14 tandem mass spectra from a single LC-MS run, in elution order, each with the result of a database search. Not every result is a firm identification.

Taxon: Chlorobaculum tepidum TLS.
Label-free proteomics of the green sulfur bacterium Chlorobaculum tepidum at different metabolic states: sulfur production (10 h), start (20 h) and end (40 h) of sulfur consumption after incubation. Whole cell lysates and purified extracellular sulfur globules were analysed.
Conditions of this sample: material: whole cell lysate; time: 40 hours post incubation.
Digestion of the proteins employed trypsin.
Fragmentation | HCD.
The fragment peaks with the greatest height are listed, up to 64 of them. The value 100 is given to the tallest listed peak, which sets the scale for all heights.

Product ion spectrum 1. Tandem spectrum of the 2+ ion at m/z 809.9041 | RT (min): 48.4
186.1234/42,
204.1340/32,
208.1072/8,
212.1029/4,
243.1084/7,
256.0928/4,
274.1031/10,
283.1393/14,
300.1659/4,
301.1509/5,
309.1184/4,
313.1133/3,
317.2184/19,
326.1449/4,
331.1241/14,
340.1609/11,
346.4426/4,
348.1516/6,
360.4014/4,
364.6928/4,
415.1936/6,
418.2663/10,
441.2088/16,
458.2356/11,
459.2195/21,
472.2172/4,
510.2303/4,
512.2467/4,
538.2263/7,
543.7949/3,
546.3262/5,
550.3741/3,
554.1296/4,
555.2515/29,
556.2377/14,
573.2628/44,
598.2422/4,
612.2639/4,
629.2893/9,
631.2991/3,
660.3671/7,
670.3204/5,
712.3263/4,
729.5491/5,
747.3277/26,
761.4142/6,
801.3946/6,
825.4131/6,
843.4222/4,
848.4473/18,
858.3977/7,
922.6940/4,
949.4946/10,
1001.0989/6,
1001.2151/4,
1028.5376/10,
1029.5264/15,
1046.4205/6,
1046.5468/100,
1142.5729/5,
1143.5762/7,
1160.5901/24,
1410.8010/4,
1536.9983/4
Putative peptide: TGDGKNPTSTNQTLGK [0.99]
Monoisotopic mass: 1617.7958 Da
Bonds covered: 12 of 15
Taxon: Chlorobaculum tepidum
Matched peaks:
204.13,y2
317.22,y3
418.27,y4
546.33,y5
660.37,y6
761.41,y7
848.45,y8
949.49,y9
1046.55,y10
1160.59,y11
274.10,b3
331.12,b4
459.22,b5
573.26,b6
670.32,b7
858.40,b9
186.12,y2-H2O
1028.54,y10-H2O
1029.53,y10-NH3
1142.57,y11-H2O
256.09,b3-H2O
313.11,b4-H2O
441.21,b5-H2O
555.25,b6-H2O
556.24,b6-NH3
801.39,parent-NH3++
212.10,internal-NP
243.11,internal-NQ
300.17,internal-GKN
301.15,internal-DGK
415.19,internal-DGKN
629.29,internal-PTSTNQ

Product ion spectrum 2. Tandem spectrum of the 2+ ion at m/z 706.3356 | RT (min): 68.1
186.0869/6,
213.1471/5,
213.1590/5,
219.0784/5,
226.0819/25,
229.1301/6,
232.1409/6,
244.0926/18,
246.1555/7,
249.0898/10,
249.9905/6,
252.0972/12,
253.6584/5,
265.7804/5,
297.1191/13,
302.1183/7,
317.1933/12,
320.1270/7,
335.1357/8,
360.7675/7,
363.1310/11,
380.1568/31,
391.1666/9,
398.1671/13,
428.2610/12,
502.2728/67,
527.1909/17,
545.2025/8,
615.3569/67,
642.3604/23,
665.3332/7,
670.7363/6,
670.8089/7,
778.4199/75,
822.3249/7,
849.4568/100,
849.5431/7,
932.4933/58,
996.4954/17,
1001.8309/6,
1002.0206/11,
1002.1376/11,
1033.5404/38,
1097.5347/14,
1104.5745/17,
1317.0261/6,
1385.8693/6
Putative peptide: ENATM[Oxidation]AYLGQAAR [0.99]
Monoisotopic mass: 1410.6562 Da
Bonds covered: 9 of 12
Taxon: Chlorobaculum tepidum
Matched peaks:
246.16,y2
317.19,y3
502.27,y5
615.36,y6
778.42,y7
849.46,y8
996.50,y9
1097.53,y10
244.09,b2
229.13,y2-NH3
932.49,y9-CH4SO
1033.54,y10-CH4SO
1104.57,y11-CH4SO
226.08,b2-H2O
297.12,b3-H2O
398.17,b4-H2O
545.20,b5-H2O
186.09,internal-NA
219.08,internal-M[Oxidation]A
249.09,internal-TM[Oxidation]
302.12,internal-ATM[Oxidation]-H2O
320.13,internal-ATM[Oxidation]
391.17,internal-ATM[Oxidation]A

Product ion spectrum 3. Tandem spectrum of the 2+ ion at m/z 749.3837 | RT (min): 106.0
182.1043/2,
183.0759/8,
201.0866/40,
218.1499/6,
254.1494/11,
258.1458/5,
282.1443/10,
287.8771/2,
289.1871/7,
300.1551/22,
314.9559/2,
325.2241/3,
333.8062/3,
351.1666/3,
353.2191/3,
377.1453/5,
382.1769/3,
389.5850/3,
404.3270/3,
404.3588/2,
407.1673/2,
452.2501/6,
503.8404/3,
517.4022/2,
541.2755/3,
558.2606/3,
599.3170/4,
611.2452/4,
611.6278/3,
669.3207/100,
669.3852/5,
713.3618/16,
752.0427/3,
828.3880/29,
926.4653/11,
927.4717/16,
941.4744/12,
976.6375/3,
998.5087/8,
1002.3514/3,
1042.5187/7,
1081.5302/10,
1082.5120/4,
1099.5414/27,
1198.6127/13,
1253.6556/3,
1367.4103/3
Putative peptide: EAVVGTLN[Deamidated]NFYAAK [0.98]
Monoisotopic mass: 1496.7511 Da
Bonds covered: 11 of 13
Taxon: Chlorobaculum tepidum
Matched peaks:
218.15,y2
289.19,y3
452.25,y4
599.32,y5
713.36,y6
828.39,y7
941.47,y8
1042.52,y9
1099.54,y10
1198.61,y11
201.09,b2
300.16,b3
1081.53,y10-H2O
1082.51,y10-NH3
183.08,b2-H2O
282.14,b3-H2O
258.15,internal-VGT
377.15,internal-N[Deamidated]NF
382.18,internal-FYA

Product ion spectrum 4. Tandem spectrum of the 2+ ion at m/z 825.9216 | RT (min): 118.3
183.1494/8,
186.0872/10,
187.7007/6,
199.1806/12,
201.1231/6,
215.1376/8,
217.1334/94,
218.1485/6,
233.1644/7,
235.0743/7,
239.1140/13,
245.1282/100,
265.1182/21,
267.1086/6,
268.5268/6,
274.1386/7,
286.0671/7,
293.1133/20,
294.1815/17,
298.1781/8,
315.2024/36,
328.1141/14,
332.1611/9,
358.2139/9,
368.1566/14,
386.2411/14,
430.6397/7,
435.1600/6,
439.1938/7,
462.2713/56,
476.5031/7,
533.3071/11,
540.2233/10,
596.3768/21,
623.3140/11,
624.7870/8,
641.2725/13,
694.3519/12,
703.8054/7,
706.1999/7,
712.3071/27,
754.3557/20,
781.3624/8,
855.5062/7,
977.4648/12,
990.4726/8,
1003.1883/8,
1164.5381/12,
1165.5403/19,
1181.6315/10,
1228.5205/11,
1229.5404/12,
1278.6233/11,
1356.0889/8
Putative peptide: TTAVAFAYDDPIAPAK [0.80]
Matched peaks:
218.15,y2
315.20,y3
386.24,y4
596.38,y6
1278.62,y12
274.14,b3
201.12,y2-NH3
298.18,y3-NH3

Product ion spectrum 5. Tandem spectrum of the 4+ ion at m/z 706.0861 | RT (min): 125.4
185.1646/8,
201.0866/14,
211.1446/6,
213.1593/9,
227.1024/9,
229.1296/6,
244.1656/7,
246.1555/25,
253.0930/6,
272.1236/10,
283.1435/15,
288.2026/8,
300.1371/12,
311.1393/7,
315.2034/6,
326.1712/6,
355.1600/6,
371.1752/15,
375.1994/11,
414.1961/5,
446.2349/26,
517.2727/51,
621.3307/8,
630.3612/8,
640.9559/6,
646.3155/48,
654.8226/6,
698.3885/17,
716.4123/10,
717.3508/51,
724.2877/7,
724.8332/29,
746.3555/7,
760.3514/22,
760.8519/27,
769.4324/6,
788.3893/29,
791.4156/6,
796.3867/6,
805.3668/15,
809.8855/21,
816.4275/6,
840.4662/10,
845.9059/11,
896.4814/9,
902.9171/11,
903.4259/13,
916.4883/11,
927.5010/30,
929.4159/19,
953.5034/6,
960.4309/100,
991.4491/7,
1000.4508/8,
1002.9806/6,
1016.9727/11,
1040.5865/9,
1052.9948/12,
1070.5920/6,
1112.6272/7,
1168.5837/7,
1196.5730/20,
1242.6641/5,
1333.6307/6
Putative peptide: FYYSRPDAPVHDAVADDIAAEAAEAR isolated at M+1 [0.99]
Monoisotopic mass: 2819.3151 Da
Bonds covered: 17 of 25
Taxon: Chlorobaculum tepidum
Matched peaks:
246.16,y2
375.20,y3
446.23,y4
517.27,y5
646.32,y6
717.35,y7
788.39,y8
311.14,b2
929.42,b7
1000.45,b8
1196.57,b10
1333.63,b11
724.83,b12++
760.35,b13++
809.89,b14++
902.92,b16++
960.43,b17++
1016.97,b18++
229.13,y2-NH3
283.14,a2
1168.58,a10
201.09,internal-AE
253.09,internal-HD
272.12,internal-AAE
760.85,b13++ iso1
903.43,b16++ iso1

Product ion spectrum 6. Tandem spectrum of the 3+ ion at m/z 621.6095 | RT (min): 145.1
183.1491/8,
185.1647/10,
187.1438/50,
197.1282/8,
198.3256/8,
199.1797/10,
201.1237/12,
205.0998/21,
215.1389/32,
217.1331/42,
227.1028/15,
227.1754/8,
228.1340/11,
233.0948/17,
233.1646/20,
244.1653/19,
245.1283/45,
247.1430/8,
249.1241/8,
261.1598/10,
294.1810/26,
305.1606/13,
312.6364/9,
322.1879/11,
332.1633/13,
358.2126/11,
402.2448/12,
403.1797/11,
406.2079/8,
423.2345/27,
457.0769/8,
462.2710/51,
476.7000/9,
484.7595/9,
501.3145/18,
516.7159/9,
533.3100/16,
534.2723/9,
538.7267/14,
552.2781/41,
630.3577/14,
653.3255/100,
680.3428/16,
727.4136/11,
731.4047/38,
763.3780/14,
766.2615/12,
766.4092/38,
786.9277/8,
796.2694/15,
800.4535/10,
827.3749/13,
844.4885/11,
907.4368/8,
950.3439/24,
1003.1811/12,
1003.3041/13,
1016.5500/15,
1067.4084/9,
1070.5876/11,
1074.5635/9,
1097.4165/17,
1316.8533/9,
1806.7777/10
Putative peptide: AAIGSVEDPGFLTETFR with an iron(III) ion in place of three protons (+52.911 Da); the site is not settled [0.40]
Matched peaks:
322.19,y2
423.23,y3
552.28,y4
653.33,y5
766.41,y6
796.27,b8
950.34,b10
1097.42,b11
305.16,y2-NH3
406.21,y3-NH3

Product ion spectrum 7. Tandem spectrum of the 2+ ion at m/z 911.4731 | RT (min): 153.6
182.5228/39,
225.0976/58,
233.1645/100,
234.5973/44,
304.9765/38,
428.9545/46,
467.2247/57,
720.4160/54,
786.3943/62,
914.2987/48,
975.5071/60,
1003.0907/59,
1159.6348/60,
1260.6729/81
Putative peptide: LFNDATALLDRIDSEK isolated at M+1 [0.60]
Matched peaks:
975.51,y8
1159.63,y10
1260.67,y11
233.16,a2

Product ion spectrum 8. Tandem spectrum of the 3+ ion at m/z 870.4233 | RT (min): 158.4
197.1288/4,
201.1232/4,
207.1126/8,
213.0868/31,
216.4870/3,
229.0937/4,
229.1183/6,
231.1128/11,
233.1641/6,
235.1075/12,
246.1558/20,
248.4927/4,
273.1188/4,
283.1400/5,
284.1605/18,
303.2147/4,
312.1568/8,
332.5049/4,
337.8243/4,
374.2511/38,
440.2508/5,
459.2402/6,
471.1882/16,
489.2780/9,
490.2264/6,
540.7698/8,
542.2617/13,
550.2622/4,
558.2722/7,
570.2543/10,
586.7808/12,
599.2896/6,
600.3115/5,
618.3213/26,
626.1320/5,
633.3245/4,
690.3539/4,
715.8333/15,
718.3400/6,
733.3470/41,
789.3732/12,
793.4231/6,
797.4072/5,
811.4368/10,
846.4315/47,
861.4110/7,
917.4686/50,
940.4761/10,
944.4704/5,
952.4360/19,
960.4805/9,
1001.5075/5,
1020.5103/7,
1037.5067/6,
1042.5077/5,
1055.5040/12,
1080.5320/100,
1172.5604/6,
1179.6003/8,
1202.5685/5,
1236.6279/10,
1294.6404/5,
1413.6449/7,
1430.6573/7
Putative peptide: [Glu->pyro-Glu]-EFPDVKLEDFGNGVYALDEDARK [0.70]
Matched peaks:
303.21,y2
374.25,y3
489.28,y4
618.32,y5
733.35,y6
846.43,y7
917.47,y8
459.24,y8++
1080.53,y9
540.77,y9++
1179.60,y10
1236.63,y11
1020.51,y18++
471.19,b4
570.25,b5
811.44,b7
940.48,b8
1055.50,b9
1202.57,b10
1430.66,b13
715.83,b13++
600.31,y5-H2O
793.42,b7-H2O
1413.64,b13-NH3
231.11,a2
542.26,a5
201.12,internal-LD-CO
207.11,internal-YA-CO
213.09,internal-PD
229.09,internal-GNG
229.12,internal-LD
235.11,internal-YA
312.16,internal-PDV
440.25,internal-PDVK

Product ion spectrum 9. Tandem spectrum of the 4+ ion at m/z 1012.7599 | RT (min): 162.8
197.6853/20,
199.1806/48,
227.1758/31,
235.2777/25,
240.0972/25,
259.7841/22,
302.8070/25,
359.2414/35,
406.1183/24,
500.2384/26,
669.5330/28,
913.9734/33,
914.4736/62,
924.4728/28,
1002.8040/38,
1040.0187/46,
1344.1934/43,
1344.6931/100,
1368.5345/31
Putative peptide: LIEQEIENSGVM[Oxidation]PDAILVHDGARPFIQPEEIDDIAR isolated at M+2 [0.55]
Matched peaks:
359.24,y3
913.97,y16++
1040.02,y18++
1344.19,y24++
227.18,b2
199.18,a2
500.24,internal-IEQE
914.47,y16++ iso1
1344.69,y24++ iso1

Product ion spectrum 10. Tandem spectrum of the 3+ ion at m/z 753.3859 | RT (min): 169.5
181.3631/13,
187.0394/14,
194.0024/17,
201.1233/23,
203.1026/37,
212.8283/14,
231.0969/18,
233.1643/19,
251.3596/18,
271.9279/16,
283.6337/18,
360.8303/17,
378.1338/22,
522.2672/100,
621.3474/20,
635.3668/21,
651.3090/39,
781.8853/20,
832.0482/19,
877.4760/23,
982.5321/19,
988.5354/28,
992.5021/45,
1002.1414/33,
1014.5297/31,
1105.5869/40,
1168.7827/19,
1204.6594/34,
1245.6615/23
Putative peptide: TEM[Oxidation]FETGIKVIDLLEPYSR isolated at M+1 [0.90]
Monoisotopic mass: 2256.1348 Da
Bonds covered: 8 of 18
Taxon: Chlorobaculum tepidum
Matched peaks:
522.27,y4
651.31,y5
877.48,y7
992.50,y8
1105.59,y9
1204.66,y10
231.10,b2
378.13,b3
203.10,a2

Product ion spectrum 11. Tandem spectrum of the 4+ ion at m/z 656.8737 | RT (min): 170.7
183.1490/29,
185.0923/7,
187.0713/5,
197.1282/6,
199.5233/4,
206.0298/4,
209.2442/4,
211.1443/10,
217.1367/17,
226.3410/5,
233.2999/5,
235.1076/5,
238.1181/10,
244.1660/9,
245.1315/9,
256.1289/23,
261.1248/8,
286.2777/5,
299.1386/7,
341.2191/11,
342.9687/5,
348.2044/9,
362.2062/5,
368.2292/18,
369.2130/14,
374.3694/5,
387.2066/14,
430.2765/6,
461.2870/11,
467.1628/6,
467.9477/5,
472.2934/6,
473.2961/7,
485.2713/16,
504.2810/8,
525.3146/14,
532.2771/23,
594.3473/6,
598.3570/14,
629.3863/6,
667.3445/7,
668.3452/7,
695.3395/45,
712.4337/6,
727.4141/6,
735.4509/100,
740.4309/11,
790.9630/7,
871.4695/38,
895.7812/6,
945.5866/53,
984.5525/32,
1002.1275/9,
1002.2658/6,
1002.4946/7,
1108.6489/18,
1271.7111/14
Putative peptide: LMAALKDAGIPSAIYYPIPLHLQK isolated at M+1 [0.90]
Monoisotopic mass: 2622.4608 Da
Bonds covered: 9 of 23
Taxon: Chlorobaculum tepidum
Matched peaks:
525.31,y4
735.45,y6
368.23,y6++
945.59,y8
473.30,y8++
1108.65,y9
1271.71,y10
245.13,b2
387.21,b4
871.47,b9
984.55,b10
217.14,a2
183.15,internal-IP-CO
185.09,internal-PS
187.07,internal-DA
211.14,internal-IP
238.12,internal-PSA-H2O
256.13,internal-PSA
261.12,internal-YP
348.20,internal-PLH
369.21,internal-IPSA
461.29,internal-IPLH
532.28,internal-PSAIY
695.34,internal-PSAIYY

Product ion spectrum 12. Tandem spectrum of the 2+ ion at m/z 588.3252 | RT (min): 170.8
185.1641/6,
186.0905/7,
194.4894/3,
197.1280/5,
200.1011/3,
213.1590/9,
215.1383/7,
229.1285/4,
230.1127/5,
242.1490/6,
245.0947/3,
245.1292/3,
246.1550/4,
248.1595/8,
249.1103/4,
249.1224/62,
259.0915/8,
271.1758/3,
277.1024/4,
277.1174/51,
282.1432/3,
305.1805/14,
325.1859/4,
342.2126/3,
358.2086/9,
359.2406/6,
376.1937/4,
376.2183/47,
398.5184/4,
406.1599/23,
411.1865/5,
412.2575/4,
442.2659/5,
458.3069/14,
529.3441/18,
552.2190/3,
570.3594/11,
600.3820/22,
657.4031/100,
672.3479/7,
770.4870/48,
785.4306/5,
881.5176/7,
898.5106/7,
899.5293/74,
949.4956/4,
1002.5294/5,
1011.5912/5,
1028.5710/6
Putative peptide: FEELGAAVLAR [0.99]
Monoisotopic mass: 1174.6346 Da
Bonds covered: 9 of 10
Taxon: Chlorobaculum tepidum
Matched peaks:
246.16,y2
359.24,y3
458.31,y4
529.34,y5
600.38,y6
657.40,y7
770.49,y8
899.53,y9
1028.57,y10
277.12,b2
406.16,b3
229.13,y2-NH3
342.21,y3-NH3
881.52,y9-H2O
249.12,a2
185.16,internal-VL-CO
200.10,internal-GAA
213.16,internal-VL
242.15,internal-LGA
259.09,internal-EE

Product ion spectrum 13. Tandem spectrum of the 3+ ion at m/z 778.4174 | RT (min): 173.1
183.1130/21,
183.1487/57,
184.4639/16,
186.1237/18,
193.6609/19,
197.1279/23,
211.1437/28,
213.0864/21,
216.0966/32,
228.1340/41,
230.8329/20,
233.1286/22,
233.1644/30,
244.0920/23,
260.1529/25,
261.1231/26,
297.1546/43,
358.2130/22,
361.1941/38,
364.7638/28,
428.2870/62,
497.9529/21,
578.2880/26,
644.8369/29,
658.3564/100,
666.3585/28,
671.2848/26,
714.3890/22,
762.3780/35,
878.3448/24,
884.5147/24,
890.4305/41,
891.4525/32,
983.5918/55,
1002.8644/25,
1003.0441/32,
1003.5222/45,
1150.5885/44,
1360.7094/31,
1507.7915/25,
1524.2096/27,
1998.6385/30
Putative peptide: LNAPYVVSQPLFIQDINSWK isolated at M+1 [0.90]
Monoisotopic mass: 2331.2263 Da
Bonds covered: 6 of 19
Taxon: Chlorobaculum tepidum
Matched peaks:
762.38,y6
890.43,y7
1003.52,y8
1150.59,y9
228.13,b2
658.36,b6
358.21,internal-PLF

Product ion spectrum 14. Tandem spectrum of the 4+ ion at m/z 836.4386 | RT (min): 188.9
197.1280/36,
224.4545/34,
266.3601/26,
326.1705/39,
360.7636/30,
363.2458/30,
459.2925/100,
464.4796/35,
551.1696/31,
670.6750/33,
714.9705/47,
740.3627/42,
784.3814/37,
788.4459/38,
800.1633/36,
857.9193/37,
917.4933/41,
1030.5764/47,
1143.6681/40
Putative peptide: QTDLLM[Oxidation]HPNIEYLFPVEAALLETIDPSKK isolated at M+1 [0.55]
Matched peaks:
459.29,y4
788.45,y7
917.49,y8
1030.58,y9
1143.67,y10
784.38,b13-NH3++
197.13,internal-PV
326.17,internal-PVE